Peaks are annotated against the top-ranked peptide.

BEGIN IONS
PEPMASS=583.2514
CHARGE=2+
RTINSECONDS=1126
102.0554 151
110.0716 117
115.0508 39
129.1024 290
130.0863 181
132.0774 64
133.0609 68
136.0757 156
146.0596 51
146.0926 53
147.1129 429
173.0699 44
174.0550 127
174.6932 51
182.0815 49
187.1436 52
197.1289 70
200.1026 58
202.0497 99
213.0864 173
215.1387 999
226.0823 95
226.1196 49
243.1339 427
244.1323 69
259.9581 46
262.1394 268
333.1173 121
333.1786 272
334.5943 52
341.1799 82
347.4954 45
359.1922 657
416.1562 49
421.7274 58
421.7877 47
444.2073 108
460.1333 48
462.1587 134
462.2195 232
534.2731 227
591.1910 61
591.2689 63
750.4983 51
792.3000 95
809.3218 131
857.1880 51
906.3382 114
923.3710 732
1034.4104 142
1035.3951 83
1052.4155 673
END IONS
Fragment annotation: E immonium = 102.0554, y1-H2O+ = 129.1024, y1-NH3+ = 130.0863, y1+ = 147.1129, a2+ = 215.1387, b2+ = 243.1339, y2-H2O+ = 244.1323, y2+ = 262.1394, internal NW[+31.9898] = 333.1173, y3+ = 333.1786, y4-H2O+ = 444.2073, internal ENW[+31.9898] = 462.1587, y4+ = 462.2195, y6-NH3+ = 792.3000, y7+ = 923.3710, y8-H2O+ = 1034.4104, y8-NH3+ = 1035.3951, y8+ = 1052.4155
Suggested sequence: IENW[+31.9898]EEADK (prob. 90%)
PTMs: dioxidation on W4
Molecular formula: C49H72N12O21
Monoisotopic mass: 1164.4935 Da
Precursor error: -4.5 ppm
Intensity explained: 63%
Cleavages seen: 6 of 8
Neutral mass: 1164.488 Da
Residues the ladder does not order: N3-E5

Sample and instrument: Proteins were subjected to digestion with trypsin. Data were collected with HCD fragmentation on Q Exactive HF.